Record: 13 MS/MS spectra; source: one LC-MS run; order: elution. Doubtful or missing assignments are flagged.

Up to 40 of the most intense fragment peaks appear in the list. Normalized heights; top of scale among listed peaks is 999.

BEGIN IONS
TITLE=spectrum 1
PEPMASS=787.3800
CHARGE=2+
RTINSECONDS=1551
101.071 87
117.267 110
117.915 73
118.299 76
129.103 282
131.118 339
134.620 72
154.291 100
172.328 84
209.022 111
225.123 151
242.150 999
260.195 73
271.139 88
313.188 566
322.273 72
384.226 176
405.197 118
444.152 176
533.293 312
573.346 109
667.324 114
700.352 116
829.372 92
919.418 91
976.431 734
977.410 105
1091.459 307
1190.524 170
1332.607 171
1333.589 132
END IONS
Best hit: LQAAVDGPMDK[Carbamyl]KEE
Conf.: tentative, 55%
Not ruled out: LQAAVDGPMDKK[Carbamyl]EE (speculative, 5%)
Peak labels for the first candidate:
- 405.197: y3
- 919.418: y7
- 976.431: y8
- 1091.459: y9
- 1190.524: y10
- 1332.607: y12
- 242.150: b2
- 313.188: b3
- 384.226: b4
- 225.123: b2-NH3
- 271.139: int(QAA)
- 101.071: imm. Q

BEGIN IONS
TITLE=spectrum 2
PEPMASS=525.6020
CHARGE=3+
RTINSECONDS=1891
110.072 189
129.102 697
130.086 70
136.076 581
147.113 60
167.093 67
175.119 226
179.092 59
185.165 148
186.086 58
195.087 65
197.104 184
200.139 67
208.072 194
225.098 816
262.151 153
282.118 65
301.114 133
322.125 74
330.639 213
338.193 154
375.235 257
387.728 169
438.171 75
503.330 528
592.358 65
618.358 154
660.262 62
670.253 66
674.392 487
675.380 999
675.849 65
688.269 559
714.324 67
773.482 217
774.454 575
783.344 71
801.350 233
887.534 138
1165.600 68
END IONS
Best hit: SHGQDYLVGN[Deamidated]KLSR
Conf.: firm, 99%
Modifications: deamidation on N10
Mass error: -0.4 ppm
Matched intensity: 72%
Order taken from the database: S1-H2, Q4-Y6
Peak labels:
- 175.119: y1
- 262.151: y2
- 375.235: y3
- 503.330: y4
- 618.358: y5
- 675.380: y6
- 338.193: y6^2+
- 774.454: y7
- 387.728: y7^2+
- 887.534: y8
- 675.849: y12^2+
- 225.098: b2
- 282.118: b3
- 688.269: b6
- 801.350: b7
- 670.253: b6-H2O
- 783.344: b7-H2O
- 197.104: a2
- 167.093: int(HG-CO)
- 186.086: int(GQ)
- 195.087: int(HG)
- 301.114: int(GQD)
- 438.171: int(HGQD)
- 110.072: imm. H
- 136.076: imm. Y

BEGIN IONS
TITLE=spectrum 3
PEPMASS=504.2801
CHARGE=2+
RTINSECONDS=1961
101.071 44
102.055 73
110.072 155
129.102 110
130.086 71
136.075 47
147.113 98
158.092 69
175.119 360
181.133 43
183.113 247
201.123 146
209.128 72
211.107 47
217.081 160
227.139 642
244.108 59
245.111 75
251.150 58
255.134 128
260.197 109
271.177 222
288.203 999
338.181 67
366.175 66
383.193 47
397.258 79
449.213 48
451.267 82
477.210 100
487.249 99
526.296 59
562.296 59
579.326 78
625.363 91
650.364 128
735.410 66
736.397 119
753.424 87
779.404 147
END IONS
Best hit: [Delta:H(2)C(2)]-EVQVEHIK
Conf.: good, 85%
Modifications: an acetaldehyde adduct on the N-terminus
Mass error: +0.9 ppm
Matched intensity: 37%
Order taken from the database: E1-V2
Peak labels:
- 147.113: y1
- 260.197: y2
- 397.258: y3
- 526.296: y4
- 625.363: y5
- 753.424: y6
- 255.134: b2
- 383.193: b3
- 129.102: y1-H2O
- 130.086: y1-NH3
- 735.410: y6-H2O
- 736.397: y6-NH3
- 366.175: b6-NH3^2+
- 227.139: a2
- 101.071: imm. Q
- 102.055: imm. E
- 110.072: imm. H

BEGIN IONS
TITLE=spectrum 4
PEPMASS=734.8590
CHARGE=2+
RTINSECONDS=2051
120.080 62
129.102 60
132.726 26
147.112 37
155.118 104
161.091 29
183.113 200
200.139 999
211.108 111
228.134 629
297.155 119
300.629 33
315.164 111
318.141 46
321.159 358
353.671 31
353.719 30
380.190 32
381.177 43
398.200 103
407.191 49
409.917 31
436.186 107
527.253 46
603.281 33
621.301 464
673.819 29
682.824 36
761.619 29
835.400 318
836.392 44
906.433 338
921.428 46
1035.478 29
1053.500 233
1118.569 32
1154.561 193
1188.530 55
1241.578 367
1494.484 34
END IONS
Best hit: NLSTFAVDGKDC[Propionamide]K
Conf.: good, 90%
Modifications: propionamide on C12
Mass error: +0.5 ppm
Matched intensity: 79%
Order taken from the database: N1-L2, V7-D8, G9-K10
Peak labels:
- 147.112: y1
- 321.159: y2
- 436.186: y3
- 621.301: y5
- 835.400: y7
- 906.433: y8
- 1053.500: y9
- 527.253: y9^2+
- 1241.578: y11
- 228.134: b2
- 315.164: b3
- 129.102: y1-H2O
- 211.108: b2-NH3
- 297.155: b3-H2O
- 398.200: b4-H2O
- 200.139: a2
- 407.191: int(STFA)
- 120.080: imm. F

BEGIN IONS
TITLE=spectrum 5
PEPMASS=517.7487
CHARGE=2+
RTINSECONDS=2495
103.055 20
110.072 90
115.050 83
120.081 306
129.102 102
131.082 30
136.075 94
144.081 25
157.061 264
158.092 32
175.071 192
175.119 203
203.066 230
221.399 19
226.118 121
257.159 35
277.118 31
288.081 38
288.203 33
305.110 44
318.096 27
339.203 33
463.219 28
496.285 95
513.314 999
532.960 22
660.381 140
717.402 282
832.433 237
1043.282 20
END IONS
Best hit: SDDGFPQIR
Conf.: firm, 99%
Modifications: none
Mass error: -0.0 ppm
Matched intensity: 78%
Order taken from the database: S1-D2, P6-Q7
Peak labels:
- 175.119: y1
- 288.203: y2
- 513.314: y4
- 257.159: y4^2+
- 660.381: y5
- 717.402: y6
- 832.433: y7
- 203.066: b2
- 318.096: b3
- 158.092: y1-NH3
- 496.285: y4-NH3
- 175.071: a2
- 226.118: int(PQ)
- 288.081: int(DDG)
- 339.203: int(PQI)
- 120.081: imm. F

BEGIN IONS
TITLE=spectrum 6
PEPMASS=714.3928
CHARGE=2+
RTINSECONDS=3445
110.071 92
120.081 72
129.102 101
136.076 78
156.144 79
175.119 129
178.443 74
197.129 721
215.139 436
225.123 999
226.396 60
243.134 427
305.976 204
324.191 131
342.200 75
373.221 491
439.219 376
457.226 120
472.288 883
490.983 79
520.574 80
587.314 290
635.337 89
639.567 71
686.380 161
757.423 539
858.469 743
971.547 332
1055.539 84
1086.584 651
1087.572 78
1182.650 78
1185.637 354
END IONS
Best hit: [Acetyl]-SLVDLTAVDVPTR
Conf.: fair, 65%
Peak labels:
- 175.119: y1
- 373.221: y3
- 472.288: y4
- 587.314: y5
- 686.380: y6
- 757.423: y7
- 858.469: y8
- 971.547: y9
- 1086.584: y10
- 1185.637: y11
- 243.134: b2
- 342.200: b3
- 457.226: b4
- 225.123: b2-H2O
- 324.191: b3-H2O
- 439.219: b4-H2O
- 215.139: a2
- 197.129: int(VP)

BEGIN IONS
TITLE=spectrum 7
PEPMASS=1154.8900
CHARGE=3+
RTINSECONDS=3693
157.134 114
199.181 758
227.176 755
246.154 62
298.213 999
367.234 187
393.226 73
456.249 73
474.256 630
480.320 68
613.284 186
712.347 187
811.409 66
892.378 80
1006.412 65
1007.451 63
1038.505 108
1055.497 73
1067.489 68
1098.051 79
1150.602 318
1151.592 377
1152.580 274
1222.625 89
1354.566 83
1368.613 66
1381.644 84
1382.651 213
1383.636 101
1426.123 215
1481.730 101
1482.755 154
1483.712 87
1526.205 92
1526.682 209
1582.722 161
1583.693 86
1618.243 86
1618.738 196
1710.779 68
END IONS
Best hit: LIALSIDSVEDHLAWSKDIN[Deamidated]AYNC[Carbamidomethyl]EEPTEK selected as M+1
Conf.: fair, 80%
Not ruled out: LIALSIDSVEDHLAWSKDINAYN[Deamidated]C[Carbamidomethyl]EEPTEK selected as M+1 (speculative, 10%)
Peak labels for the first candidate:
- 474.256: y4
- 892.378: y7
- 1006.412: y8
- 1368.613: y23^2+
- 1426.123: y24^2+
- 1582.722: y27^2+
- 1618.243: y28^2+
- 227.176: b2
- 298.213: b3
- 456.249: y4-H2O
- 480.320: b5-H2O
- 199.181: a2
- 1618.738: y28^2+ 13C

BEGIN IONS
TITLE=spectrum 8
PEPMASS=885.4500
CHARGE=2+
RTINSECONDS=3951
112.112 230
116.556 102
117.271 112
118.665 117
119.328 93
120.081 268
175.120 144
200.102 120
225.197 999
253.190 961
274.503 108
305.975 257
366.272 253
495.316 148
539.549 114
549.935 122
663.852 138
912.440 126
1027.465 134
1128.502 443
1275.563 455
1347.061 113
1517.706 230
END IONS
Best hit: [Delta:H(2)C(2)]-LLLEFTDTSYEEKR
Conf.: good, 85%
Modifications: an acetaldehyde adduct on the N-terminus
Mass error: -1.6 ppm
Matched intensity: 68%
Order taken from the database: L1-L2, T8-K13
Peak labels:
- 175.120: y1
- 912.440: y7
- 1027.465: y8
- 1128.502: y9
- 1517.706: y12
- 253.190: b2
- 366.272: b3
- 495.316: b4
- 112.112: a1
- 225.197: a2
- 120.081: imm. F

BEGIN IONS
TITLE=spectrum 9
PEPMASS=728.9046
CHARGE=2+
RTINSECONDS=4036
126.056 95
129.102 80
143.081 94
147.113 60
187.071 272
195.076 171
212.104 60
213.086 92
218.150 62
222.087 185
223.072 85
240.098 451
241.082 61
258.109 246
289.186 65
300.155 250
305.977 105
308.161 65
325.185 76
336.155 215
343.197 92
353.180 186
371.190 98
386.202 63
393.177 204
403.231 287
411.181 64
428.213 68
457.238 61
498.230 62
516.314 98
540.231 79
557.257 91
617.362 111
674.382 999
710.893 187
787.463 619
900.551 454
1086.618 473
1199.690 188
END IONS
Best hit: [Acetyl]-QSLGELIGTLNAAK
Conf.: good, 85%
Modifications: acetylation on the N-terminus
Mass error: +0.9 ppm
Matched intensity: 76%
Order taken from the database: Q1-S2
Peak labels:
- 147.113: y1
- 218.150: y2
- 289.186: y3
- 403.231: y4
- 516.314: y5
- 617.362: y6
- 674.382: y7
- 787.463: y8
- 900.551: y9
- 1086.618: y11
- 1199.690: y12
- 258.109: b2
- 371.190: b3
- 428.213: b4
- 557.257: b5
- 129.102: y1-H2O
- 386.202: y4-NH3
- 240.098: b2-H2O
- 241.082: b2-NH3
- 353.180: b3-H2O
- 540.231: b5-NH3
- 143.081: a1
- 343.197: a3
- 187.071: int(GE)
- 300.155: int(LGE)

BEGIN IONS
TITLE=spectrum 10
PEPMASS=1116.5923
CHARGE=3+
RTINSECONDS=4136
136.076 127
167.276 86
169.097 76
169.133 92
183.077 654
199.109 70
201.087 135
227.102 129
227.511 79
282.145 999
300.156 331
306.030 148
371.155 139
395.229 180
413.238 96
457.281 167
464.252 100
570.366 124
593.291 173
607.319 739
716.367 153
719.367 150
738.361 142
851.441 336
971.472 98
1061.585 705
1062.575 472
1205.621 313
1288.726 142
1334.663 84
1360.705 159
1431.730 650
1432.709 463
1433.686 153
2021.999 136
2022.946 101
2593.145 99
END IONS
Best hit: [Acetyl]-SAVLSEPVLFLKPSTAYAPEGSPILMPAYTR
Conf.: speculative, 35%
Peak labels:
- 607.319: y5
- 738.361: y6
- 851.441: y7
- 1061.585: y9
- 1205.621: y11
- 1334.663: y12
- 1431.730: y13
- 716.367: y13^2+
- 2021.999: y19
- 201.087: b2
- 300.156: b3
- 413.238: b4
- 183.077: b2-H2O
- 282.145: b3-H2O
- 395.229: b4-H2O
- 169.097: int(AP)
- 199.109: int(EP-CO)
- 227.102: int(EP)
- 371.155: int(PEGS)
- 457.281: int(PVLF)
- 570.366: int(PVLFL)
- 136.076: imm. Y

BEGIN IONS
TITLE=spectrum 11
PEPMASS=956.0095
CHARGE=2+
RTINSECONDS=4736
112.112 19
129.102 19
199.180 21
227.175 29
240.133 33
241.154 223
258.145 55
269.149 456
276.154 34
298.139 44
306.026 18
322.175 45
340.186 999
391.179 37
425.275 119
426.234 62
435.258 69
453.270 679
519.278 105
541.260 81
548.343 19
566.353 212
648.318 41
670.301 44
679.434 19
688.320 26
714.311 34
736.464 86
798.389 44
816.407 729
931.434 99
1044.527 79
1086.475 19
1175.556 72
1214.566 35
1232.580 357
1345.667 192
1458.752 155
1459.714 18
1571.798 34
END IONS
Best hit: [Delta:H(2)C(2)]-ELAILLGMLDPAEKDEK
Conf.: good, 90%
Modifications: an acetaldehyde adduct on the N-terminus
Mass error: -1.4 ppm
Matched intensity: 96%
Order taken from the database: E1-L2, P11-A12, E16-K17
Peak labels:
- 276.154: y2
- 391.179: y3
- 519.278: y4
- 648.318: y5
- 816.407: y7
- 931.434: y8
- 1044.527: y9
- 1175.556: y10
- 1232.580: y11
- 1345.667: y12
- 1458.752: y13
- 269.149: b2
- 340.186: b3
- 453.270: b4
- 566.353: b5
- 679.434: b6
- 736.464: b7
- 129.102: y1-H2O
- 258.145: y2-H2O
- 1214.566: y11-H2O
- 322.175: b3-H2O
- 435.258: b4-H2O
- 548.343: b5-H2O
- 241.154: a2
- 425.275: a4
- 199.180: int(IL-CO)
- 227.175: int(IL)
- 298.139: int(PAE)
- 426.234: int(PAEK)
- 541.260: int(PAEKD)
- 670.301: int(PAEKDE)

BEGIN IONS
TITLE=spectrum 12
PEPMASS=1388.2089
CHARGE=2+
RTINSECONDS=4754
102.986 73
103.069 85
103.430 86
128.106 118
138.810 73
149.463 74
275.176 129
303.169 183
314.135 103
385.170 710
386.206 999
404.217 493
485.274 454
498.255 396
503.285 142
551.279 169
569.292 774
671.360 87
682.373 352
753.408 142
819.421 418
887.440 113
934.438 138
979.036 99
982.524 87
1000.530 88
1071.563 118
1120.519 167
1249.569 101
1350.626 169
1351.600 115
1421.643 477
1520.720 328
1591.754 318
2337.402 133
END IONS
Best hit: [Acetyl]-LFTVPSEALAIAVATEWDSQQDTIK
Conf.: good, 85%
Modifications: acetylation on the N-terminus
Mass error: +0.7 ppm
Matched intensity: 83%
Order taken from the database: L1-F2, P5-A8, S19-K25
Peak labels:
- 819.421: y7
- 934.438: y8
- 1120.519: y9
- 1249.569: y10
- 1350.626: y11
- 1421.643: y12
- 1520.720: y13
- 1591.754: y14
- 303.169: b2
- 404.217: b3
- 503.285: b4
- 887.440: b8
- 1000.530: b9
- 1071.563: b10
- 386.206: b3-H2O
- 485.274: b4-H2O
- 982.524: b9-H2O
- 128.106: a1
- 275.176: a2
- 314.135: int(PSE)
- 385.170: int(PSEA)
- 498.255: int(PSEAL)
- 569.292: int(PSEALA)

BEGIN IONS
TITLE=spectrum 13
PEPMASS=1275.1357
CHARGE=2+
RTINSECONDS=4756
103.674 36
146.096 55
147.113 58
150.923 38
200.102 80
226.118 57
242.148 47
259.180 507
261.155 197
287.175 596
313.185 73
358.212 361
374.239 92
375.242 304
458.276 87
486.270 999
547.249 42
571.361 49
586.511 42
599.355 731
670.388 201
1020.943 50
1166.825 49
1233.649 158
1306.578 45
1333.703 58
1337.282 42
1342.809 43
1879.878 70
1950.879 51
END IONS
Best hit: [Delta:H(2)C(2)]-LFAQLAGDDMEVSATELMNILNK
Conf.: tentative, 40%
Peak labels:
- 147.113: y1
- 261.155: y2
- 374.239: y3
- 1233.649: y11
- 1879.878: y17
- 287.175: b2
- 358.212: b3
- 486.270: b4
- 599.355: b5
- 670.388: b6
- 259.180: a2
- 458.276: a4
- 571.361: a5
- 200.102: int(AQ)
- 242.148: int(QL)
- 313.185: int(AQL)

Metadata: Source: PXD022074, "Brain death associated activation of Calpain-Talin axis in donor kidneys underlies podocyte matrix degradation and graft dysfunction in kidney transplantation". The analysed material came from Homo sapiens. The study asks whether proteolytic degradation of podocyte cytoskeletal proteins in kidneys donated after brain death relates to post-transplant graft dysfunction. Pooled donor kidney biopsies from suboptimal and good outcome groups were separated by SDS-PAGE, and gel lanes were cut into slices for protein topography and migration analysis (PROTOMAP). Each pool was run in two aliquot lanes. Recorded for this sample: run type: fraction series; material: kidney cortex biopsy, pooled; fraction: gel slice 19. The peptides result from digestion with trypsin. Spectrometer: Q Exactive HF.